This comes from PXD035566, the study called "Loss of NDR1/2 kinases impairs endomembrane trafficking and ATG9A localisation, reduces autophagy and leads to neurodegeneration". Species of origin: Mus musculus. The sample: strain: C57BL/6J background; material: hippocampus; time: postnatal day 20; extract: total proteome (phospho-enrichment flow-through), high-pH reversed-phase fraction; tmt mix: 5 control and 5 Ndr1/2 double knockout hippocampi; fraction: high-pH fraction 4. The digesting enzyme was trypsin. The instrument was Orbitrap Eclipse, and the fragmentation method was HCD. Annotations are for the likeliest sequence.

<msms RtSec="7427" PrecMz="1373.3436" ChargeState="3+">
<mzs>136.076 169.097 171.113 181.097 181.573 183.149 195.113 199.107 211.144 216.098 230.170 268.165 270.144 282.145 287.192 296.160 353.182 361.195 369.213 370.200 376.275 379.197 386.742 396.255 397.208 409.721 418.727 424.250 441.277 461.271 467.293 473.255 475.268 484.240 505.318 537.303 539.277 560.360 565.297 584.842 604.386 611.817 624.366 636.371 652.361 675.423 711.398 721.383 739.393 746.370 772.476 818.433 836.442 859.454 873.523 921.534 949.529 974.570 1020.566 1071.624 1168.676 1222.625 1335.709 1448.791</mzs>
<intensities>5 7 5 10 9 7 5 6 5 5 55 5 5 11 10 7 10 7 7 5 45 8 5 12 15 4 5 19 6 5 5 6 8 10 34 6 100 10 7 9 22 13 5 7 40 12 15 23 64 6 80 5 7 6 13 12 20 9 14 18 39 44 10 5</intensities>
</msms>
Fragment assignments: y1 376.28 | y2 505.32 | y3 604.39 | y4 675.42 | y5 772.48 | y5^2 386.74 | y6 873.52 | y7 974.57 | y8 1071.62 | y9 1168.68 | y9^2 584.84 | b1 287.19 | b2 424.25 | b3 539.28 | b3^2 270.14 | b4 652.36 | b5 739.39 | b5^2 370.20 | b6 836.44 | b6^2 418.73 | b7 949.53 | b7^2 475.27 | b8 1020.57 | b10 1222.63 | b10^2 611.82 | b11 1335.71 | b12 1448.79 | b5-H2O 721.38 | b5-H2O^2 361.20 | b6-H2O 818.43 | b6-H2O^2 409.72 | a2 396.26 | a4 624.37 | a5 711.40 | a7 921.53 | internal-PA 169.10 | internal-AV 171.11 | internal-PT-H2O 181.10 | internal-PL-CO 183.15 | internal-PP 195.11 | internal-PT 199.11 | internal-PL 211.14 | internal-TN 216.10 | internal-PAV 268.17 | internal-PPT 296.16 | internal-SPLA 369.21 | internal-PPTT 397.21 | internal-PLASD 484.24 | internal-PPTTPA 565.30 | immonium Y 136.08 | intact tag 230.17
Putative peptide: [TMT6plex]-GHDLSPLASDILTNTSGSM[Oxidation]DEGDDYLPPTTPAVEK[TMT6plex] - almost certain
PTMs: a TMT 6/10/11-plex tag on the N-terminus, oxidation on M19 and a TMT 6/10/11-plex tag on K35 | Theoretical neutral mass: 4117.0091 Da | Precursor error: -0.0 ppm | Bond coverage: 20 of 34 | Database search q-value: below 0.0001 | Neutral mass: 4117.009 Da | Order not shown by the fragments: S9-D10, T13-L26